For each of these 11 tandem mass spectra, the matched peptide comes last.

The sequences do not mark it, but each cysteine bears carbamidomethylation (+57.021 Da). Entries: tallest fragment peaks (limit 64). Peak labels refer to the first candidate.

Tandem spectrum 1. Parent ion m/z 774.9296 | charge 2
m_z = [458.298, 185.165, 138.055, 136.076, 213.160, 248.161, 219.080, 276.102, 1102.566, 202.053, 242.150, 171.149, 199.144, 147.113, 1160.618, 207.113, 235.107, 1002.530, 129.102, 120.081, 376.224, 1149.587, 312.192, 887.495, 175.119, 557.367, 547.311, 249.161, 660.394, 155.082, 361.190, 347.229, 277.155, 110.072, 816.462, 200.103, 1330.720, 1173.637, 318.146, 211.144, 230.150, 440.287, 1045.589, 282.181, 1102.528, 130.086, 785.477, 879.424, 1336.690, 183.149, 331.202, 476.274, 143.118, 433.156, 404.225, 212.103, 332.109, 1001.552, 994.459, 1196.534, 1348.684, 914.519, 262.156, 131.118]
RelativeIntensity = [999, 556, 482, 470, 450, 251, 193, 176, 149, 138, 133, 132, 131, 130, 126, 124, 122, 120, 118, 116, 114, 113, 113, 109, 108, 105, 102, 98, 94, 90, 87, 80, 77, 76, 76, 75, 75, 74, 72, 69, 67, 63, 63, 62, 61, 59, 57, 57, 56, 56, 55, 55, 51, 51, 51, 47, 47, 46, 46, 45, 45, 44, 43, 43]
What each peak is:
y1-H2O	129.102
y1-NH3	130.086
immonium Y	136.076
y1	147.113
int PL-CO	183.149
a2	185.165
int YA-CO	207.113
int PL	211.144
b2	213.160
y2-H2O	230.150
int YA	235.107
y2	248.161
int LY-CO	249.161
int LY	277.155
int PLT	312.192
int SED	332.109
b3	376.224
int TSED	433.156
y4-H2O	440.287
y4	458.298
y5	557.367
y7	785.477
y8	914.519
y9	1001.552
y11	1173.637
y12	1336.690
Best hit: VLYATSEDIVPLTK (confidence 99%)
PTMs: none

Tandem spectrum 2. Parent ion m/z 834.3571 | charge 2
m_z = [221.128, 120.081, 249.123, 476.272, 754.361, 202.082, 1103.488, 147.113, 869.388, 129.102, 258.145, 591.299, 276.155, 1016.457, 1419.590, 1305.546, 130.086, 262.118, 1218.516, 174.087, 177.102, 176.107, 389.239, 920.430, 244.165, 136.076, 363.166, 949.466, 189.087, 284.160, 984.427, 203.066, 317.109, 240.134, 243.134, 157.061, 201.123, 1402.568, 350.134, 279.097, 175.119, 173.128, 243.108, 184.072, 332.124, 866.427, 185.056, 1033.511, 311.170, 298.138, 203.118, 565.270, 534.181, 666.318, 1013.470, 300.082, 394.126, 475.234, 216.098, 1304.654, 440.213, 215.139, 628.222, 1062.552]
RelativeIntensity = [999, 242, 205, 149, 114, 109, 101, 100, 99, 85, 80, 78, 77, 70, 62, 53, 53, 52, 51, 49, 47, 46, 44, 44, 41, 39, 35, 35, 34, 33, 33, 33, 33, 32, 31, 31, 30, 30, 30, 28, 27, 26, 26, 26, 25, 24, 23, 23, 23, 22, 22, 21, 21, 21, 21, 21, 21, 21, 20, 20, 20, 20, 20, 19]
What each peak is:
immonium F	120.081
y1-H2O	129.102
y1-NH3	130.086
immonium Y	136.076
y1	147.113
int SL-CO	173.128
int NS-CO	174.087
int NS-H2O	184.072
int SD-H2O	185.056
int SL	201.123
int NS	202.082
int SD	203.066
int LE-CO	215.139
a2	221.128
int LE	243.134
b2	249.123
y2-H2O	258.145
int FN	262.118
y2	276.155
int DY	279.097
int NSD	317.109
int DSF-H2O	332.124
int DSF	350.134
b3	363.166
y3	389.239
int DYD	394.126
y4	476.272
y5	591.299
y6	754.361
y7	869.388
y8	1016.457
y9	1103.488
y10	1218.516
y11	1305.546
y12-NH3	1402.568
y12	1419.590
Best hit: TFNSDSFDYDSLEK (confidence 99%)
PTMs: none

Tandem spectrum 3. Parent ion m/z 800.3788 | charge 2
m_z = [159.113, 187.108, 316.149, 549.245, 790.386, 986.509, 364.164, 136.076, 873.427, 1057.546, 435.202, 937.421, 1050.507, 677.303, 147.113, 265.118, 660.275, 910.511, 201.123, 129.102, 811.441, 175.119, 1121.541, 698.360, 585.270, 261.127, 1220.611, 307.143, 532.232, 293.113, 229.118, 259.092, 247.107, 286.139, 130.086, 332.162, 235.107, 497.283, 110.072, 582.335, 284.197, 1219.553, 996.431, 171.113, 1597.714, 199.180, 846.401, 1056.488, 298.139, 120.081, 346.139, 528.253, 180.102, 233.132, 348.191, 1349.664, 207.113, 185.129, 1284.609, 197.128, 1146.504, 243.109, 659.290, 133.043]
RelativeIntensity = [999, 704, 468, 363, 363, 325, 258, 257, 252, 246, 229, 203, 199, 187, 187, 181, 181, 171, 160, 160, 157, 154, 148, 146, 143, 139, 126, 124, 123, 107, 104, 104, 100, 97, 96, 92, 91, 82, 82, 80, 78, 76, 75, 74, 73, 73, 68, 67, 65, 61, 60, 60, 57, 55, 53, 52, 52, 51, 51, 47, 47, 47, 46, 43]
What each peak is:
y1-H2O	129.102
y1-NH3	130.086
immonium C(cam)	133.043
immonium Y	136.076
y1	147.113
a2	159.113
int AL	185.129
b2	187.108
int VE-CO	201.123
int YA-CO	207.113
int VE	229.118
int LM[Oxidation]-CO	233.132
int YA	235.107
int QN	243.109
int LM[Oxidation]	261.127
int EY-CO	265.118
int EY	293.113
b3-H2O	298.139
y2	307.143
b3	316.149
int ALM[Oxidation]	332.162
int YAL	348.191
y3	364.164
y4	435.202
y5	549.245
y6-NH3	660.275
y6	677.303
y7	790.386
y8-CH4SO	873.427
y8	937.421
y9-CH4SO	986.509
y9	1050.507
y10-CH4SO	1057.546
y10	1121.541
b11-NH3	1219.553
y11-CH4SO	1220.611
y11	1284.609
Best hit: SVEYALM[Oxidation]LQNAGCK (confidence 99%)
PTMs: oxidation on M7

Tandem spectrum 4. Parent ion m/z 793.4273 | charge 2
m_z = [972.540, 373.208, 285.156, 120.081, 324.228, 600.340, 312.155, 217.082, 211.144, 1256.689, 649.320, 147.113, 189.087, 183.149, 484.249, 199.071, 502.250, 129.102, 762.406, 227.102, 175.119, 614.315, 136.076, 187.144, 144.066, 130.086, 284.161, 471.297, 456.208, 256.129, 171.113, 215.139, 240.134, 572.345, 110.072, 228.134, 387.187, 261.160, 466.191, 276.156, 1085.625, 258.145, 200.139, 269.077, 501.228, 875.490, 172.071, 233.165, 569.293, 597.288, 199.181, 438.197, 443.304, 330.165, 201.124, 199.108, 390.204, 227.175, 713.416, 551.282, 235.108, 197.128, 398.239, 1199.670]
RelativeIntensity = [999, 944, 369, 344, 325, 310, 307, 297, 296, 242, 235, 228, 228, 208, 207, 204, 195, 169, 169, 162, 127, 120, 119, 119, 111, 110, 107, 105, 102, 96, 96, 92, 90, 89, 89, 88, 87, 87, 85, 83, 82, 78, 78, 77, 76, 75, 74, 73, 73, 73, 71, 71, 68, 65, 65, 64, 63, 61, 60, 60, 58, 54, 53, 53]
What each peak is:
immonium F	120.081
y1-H2O	129.102
y1-NH3	130.086
y1	147.113
int LG	171.113
int GN	172.071
int LP-CO	183.149
int TL-CO	187.144
a2	189.087
int TL-H2O	197.128
b2-H2O	199.071
int EP-CO	199.108
int LL-CO	199.181
int NL-CO	200.139
int LP	211.144
int TL	215.139
b2	217.082
int EP	227.102
int LL	227.175
int NL	228.134
int LF-CO	233.165
y2-H2O	258.145
int LF	261.160
y2	276.156
int LGN	285.156
b3-H2O	312.155
int LPL	324.228
b3	330.165
y3	373.208
b4	387.187
int LFE	390.204
int LGNL	398.239
int PLLF	471.297
b5	501.228
y4	502.250
b6-NH3	597.288
y10²⁺	600.340
b6	614.315
y5	649.320
y6	762.406
y7	875.490
y8	972.540
y9	1085.625
y10	1199.670
y11	1256.689
Best hit: DTLGNLPLLFEPEK (confidence 99%)
PTMs: none

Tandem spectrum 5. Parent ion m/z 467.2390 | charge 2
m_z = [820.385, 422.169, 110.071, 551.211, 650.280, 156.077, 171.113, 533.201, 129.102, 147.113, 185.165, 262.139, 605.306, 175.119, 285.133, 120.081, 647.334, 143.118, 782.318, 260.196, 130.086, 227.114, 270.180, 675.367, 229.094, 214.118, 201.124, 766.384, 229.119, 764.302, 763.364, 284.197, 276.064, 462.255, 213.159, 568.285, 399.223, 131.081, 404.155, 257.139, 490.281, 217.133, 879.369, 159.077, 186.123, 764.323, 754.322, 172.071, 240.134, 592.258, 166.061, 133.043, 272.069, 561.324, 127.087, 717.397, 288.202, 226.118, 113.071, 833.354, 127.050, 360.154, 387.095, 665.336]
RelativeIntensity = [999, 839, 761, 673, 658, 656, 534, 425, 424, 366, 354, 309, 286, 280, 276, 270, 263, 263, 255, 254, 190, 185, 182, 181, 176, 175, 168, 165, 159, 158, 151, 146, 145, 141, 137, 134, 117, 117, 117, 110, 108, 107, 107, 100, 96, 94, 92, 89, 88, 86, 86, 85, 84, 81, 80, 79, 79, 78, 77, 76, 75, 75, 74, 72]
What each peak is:
y1-H2O	129.102
y1-NH3	130.086
immonium C(cam)	133.043
a2	143.118
y1	147.113
b2	171.113
y2	262.139
int GLV	270.180
b3	284.197
int GLVE	399.223
y3-H2O	404.155
y3	422.169
y4-H2O	533.201
y4	551.211
y5	650.280
y6	763.364
y7	820.385
Best hit: IGLVECDK (confidence 99%)
PTMs: only the fixed ones

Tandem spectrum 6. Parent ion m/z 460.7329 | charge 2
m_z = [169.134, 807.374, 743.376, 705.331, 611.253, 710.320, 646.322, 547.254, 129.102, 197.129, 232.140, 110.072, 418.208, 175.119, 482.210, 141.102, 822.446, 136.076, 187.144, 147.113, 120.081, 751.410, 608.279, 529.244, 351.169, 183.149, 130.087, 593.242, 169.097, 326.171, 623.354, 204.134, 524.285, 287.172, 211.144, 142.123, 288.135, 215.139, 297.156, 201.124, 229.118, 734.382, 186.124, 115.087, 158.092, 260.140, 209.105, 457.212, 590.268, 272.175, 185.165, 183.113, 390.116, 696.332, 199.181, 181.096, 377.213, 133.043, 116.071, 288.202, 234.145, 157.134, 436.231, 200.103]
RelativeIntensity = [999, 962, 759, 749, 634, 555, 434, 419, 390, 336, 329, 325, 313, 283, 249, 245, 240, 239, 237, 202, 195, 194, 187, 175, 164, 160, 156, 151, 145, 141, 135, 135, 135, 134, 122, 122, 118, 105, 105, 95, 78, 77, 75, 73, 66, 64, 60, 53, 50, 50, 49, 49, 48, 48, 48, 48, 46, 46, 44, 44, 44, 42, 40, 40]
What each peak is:
y1-H2O	129.102
y1-NH3	130.087
y1	147.113
a2	183.149
y2-H2O	186.124
y2	204.134
b2	211.144
y3-CH4SO	287.172
int PVE	326.171
y3	351.169
y4-CH4SO	418.208
int PVEM	457.212
y4	482.210
y5-CH4SO	547.254
y5-H2O	593.242
y5	611.253
y6-CH4SO	646.322
y6	710.320
y7-CH4SO	743.376
y7	807.374
Best hit: IPVEMM[Oxidation]GK (confidence 98%)
PTMs: oxidation on M6

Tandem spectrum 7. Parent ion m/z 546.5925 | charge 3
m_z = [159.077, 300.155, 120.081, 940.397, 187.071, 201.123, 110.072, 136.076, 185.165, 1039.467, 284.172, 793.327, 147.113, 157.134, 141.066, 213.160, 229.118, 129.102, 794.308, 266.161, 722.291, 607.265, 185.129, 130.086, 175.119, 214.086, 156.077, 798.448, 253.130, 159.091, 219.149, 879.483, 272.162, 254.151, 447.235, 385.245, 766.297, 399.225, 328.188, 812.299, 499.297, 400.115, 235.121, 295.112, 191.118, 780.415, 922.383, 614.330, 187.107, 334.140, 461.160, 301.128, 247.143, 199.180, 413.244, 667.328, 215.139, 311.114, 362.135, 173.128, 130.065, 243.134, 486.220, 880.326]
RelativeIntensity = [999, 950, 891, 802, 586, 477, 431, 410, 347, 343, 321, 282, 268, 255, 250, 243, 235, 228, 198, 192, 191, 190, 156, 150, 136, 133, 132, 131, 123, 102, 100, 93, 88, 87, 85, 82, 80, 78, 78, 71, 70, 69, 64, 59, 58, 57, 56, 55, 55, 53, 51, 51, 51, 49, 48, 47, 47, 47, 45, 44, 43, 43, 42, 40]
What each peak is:
immonium H	110.072
immonium F	120.081
y1-H2O	129.102
y1-NH3	130.086
immonium Y	136.076
y1	147.113
int AL-CO	157.134
a2	159.077
int AL	185.129
int IV-CO	185.165
b2	187.071
int DI-CO	201.123
int IV	213.160
int VF-CO	219.149
int DI	229.118
int VF	247.143
y2-H2O	266.161
a3	272.162
y2	284.172
b3	300.155
int YH	301.128
int DIV	328.188
int FAD	334.140
int ADIV	399.225
y3	447.235
int CYH	461.160
b5	486.220
y4	607.265
y5	722.291
y6	793.327
y7-H2O	922.383
y7	940.397
y8	1039.467
Best hit: DALADIVFADCYHK (confidence 99%)
PTMs: only the fixed ones

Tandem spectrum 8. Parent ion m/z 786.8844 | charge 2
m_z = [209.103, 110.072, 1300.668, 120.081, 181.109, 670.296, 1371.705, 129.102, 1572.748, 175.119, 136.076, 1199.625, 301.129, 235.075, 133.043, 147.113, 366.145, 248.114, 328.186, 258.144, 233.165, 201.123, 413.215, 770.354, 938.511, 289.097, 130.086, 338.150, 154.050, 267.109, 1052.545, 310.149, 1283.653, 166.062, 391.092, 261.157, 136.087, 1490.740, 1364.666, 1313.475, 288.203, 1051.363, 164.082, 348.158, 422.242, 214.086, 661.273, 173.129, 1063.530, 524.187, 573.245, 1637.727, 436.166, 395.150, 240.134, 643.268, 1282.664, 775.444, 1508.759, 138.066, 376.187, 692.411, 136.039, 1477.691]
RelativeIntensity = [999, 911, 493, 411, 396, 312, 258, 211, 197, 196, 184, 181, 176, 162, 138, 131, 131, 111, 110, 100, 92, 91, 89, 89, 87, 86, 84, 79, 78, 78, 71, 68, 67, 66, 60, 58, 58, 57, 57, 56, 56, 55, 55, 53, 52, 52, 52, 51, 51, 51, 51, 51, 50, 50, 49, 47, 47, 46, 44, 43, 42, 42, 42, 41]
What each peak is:
immonium H	110.072
immonium F	120.081
immonium Y	136.076
y1	175.119
a2	181.109
b2	209.103
y2	288.203
b3	310.149
y5	692.411
y6-CH4SO	775.444
y7-CH4SO	938.511
y8-CH4SO	1052.545
y9-CH4SO	1199.625
y10-CH4SO	1300.668
y10	1364.666
y11-CH4SO	1371.705
Best hit: HATFNYM[Oxidation]YQIIR (confidence 90%)
PTMs: oxidation on M7

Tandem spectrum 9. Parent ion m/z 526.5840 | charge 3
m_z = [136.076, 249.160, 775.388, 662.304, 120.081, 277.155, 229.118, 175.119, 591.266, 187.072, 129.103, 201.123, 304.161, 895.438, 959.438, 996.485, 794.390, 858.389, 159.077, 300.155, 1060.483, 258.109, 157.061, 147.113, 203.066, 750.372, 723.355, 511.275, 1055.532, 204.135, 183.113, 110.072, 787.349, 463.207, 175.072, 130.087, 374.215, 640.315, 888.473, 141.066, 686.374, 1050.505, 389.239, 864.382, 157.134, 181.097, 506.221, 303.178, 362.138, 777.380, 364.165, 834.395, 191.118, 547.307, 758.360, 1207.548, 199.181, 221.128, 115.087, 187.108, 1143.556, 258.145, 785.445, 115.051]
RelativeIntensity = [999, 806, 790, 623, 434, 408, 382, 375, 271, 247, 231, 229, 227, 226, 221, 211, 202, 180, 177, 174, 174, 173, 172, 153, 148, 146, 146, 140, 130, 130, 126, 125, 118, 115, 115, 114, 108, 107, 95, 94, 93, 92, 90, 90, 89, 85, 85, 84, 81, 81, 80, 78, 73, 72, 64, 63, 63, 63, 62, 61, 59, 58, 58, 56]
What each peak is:
immonium H	110.072
immonium F	120.081
y1	175.119
a2	201.123
b2	229.118
int DAA	258.109
b3	300.155
y2	303.178
y3	374.215
y4	511.275
y5	640.315
y6-CH4SO	723.355
y6	787.349
y7-CH4SO	794.390
y7	858.389
y8-CH4SO	895.438
y8	959.438
y9-CH4SO	996.485
y9	1060.483
y10-CH4SO	1143.556
y10	1207.548
Best hit: IDAAFTTAM[Oxidation]EHAQR (confidence 99%)
PTMs: oxidation on M9

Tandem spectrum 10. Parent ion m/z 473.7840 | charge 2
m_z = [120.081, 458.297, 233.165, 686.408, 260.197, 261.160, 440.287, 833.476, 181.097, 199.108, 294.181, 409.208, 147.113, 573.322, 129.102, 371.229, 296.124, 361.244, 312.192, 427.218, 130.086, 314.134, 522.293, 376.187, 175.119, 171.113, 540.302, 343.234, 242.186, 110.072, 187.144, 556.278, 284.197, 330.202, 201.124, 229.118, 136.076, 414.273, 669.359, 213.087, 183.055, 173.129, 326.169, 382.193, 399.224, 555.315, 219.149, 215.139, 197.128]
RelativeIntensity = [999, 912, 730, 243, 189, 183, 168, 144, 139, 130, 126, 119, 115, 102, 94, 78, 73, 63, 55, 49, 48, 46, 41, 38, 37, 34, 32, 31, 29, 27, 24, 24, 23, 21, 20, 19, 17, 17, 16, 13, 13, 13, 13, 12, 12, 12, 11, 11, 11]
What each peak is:
immonium F	120.081
y1-H2O	129.102
y1-NH3	130.086
y1	147.113
int PT-CO	171.113
int PT-H2O	181.097
int TI-CO	187.144
int TI-H2O	197.128
int PT	199.108
int LD-CO	201.124
int DP	213.087
int TI	215.139
int LD	229.118
a2	233.165
y2-H2O	242.186
y2	260.197
b2	261.160
int PTI-H2O	294.181
int DPT-H2O	296.124
int PTI	312.192
int DPT	314.134
int LDP	326.169
y3-H2O	343.234
y3	361.244
int FLD	376.187
int LDPT	427.218
y4-H2O	440.287
y4	458.297
y5-H2O	555.315
y5	573.322
b6-H2O	669.359
y6	686.408
y7	833.476
Best hit: LFLDPTIK (confidence 99%)
PTMs: none

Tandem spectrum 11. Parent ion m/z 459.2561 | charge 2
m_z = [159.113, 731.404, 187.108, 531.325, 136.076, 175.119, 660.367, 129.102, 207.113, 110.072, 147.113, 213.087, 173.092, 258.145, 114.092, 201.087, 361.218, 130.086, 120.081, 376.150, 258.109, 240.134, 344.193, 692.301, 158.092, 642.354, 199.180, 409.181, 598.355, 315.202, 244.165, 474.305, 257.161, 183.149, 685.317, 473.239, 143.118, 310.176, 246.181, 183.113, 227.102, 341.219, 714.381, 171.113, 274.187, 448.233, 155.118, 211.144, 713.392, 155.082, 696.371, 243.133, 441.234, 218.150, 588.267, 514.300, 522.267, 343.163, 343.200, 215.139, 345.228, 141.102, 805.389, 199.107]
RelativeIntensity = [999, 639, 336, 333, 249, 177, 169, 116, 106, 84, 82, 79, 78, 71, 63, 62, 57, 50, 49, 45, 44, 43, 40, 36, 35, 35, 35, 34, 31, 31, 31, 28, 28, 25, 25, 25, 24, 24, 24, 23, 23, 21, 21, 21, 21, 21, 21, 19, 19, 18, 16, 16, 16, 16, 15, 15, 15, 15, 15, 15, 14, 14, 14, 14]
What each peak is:
int VA-CO	143.118
y1-NH3	158.092
a2	159.113
int VA	171.113
int AE-CO	173.092
y1	175.119
b2	187.108
int AE	201.087
b3-H2O	240.134
y2-NH3	257.161
int AEG	258.109
b3	258.145
y2	274.187
y3-NH3	344.193
y3	361.218
y4	474.305
y5-NH3	514.300
y5	531.325
y6-H2O	642.354
y6	660.367
y7-H2O	713.392
y7-NH3	714.381
y7	731.404
Best hit: SVAEGLSVR (confidence 99%)
PTMs: none

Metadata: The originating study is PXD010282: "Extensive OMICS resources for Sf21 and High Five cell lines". Organisms in this study: Spodoptera frugiperda and Trichoplusia ni. Proteolysis: trypsin. The peak lists were processed by MaxQuant, which moves fragments of known charge to their 1+ m/z.